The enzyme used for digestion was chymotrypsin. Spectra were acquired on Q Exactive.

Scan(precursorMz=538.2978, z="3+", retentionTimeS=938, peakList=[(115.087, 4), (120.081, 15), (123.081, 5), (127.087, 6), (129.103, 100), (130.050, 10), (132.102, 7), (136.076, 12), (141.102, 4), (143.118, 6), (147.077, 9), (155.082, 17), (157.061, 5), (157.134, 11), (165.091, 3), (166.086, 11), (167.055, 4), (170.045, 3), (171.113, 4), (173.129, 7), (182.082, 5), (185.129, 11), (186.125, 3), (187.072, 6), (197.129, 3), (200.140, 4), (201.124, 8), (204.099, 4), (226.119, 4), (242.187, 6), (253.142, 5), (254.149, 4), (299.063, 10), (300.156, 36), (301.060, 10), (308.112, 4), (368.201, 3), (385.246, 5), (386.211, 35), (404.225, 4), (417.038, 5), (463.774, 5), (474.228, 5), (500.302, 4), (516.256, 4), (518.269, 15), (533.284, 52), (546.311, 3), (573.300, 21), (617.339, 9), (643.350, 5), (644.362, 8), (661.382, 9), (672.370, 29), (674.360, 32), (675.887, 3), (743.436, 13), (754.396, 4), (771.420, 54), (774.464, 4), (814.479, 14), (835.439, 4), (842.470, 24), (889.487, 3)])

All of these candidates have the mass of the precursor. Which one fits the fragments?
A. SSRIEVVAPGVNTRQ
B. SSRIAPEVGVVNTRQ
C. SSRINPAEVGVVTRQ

A - SSRIEVVAPGVNTRQ. Match counts for b and y ions: 10 for A, 4 for B and 2 for C.

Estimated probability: 99%
Fragment annotation: y7 771.420, y7(2+) 386.211, y6 674.360, b6 672.370, b8 842.470, b5 573.300, y4 518.269, a8 814.479, y1-17 130.050, y1 147.077, y5 617.339, b2-18 157.061, PGV internal 254.149, APG internal 226.119, y3 404.225